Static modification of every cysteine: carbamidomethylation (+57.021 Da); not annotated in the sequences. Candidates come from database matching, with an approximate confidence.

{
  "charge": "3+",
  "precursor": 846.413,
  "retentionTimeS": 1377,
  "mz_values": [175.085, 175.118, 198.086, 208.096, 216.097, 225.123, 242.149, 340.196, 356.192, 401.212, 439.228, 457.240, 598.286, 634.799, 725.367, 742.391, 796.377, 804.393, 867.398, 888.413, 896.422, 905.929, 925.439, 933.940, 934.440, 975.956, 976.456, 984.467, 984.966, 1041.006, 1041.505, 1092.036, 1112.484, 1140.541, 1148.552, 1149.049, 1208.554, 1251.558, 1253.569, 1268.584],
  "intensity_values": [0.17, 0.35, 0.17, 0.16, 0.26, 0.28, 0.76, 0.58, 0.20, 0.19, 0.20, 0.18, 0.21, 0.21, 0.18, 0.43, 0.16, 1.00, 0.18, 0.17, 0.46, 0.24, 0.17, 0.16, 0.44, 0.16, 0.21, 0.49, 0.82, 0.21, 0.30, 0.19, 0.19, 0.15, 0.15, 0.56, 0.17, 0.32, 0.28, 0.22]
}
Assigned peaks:
175.118,y1
401.212,y3
742.391,y6
1268.584,y11
634.799,y11++
804.393,y15++
984.467,y18++
1041.006,y19++
1148.552,y21++
242.149,b2
356.192,b3
457.240,b4
933.940,b18++
725.367,y6-NH3
1251.558,y11-NH3
896.422,y16-H2O++
975.956,y18-NH3++
225.123,b2-NH3
439.228,b4-H2O
925.439,b18-NH3++
198.086,internal NT-H2O
216.097,internal NT
340.196,internal KPN
976.456,y18-NH3++ isotope
984.966,y18++ isotope
1041.505,y19++ isotope
Candidate sequences:
1. LQNTITGW(+15.99)PGGKPNAEDANRPER	tentative
Precursor neutral mass: 2536.217 Da

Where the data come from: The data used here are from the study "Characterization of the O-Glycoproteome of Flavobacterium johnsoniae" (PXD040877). Organism: Flavobacterium johnsoniae UW101. The sample: strain: UW101; material: soluble fraction; extract: SDS-PAGE gel bands, trypsin digest. The peptides result from digestion with trypsin. The data come from Orbitrap Fusion Lumos.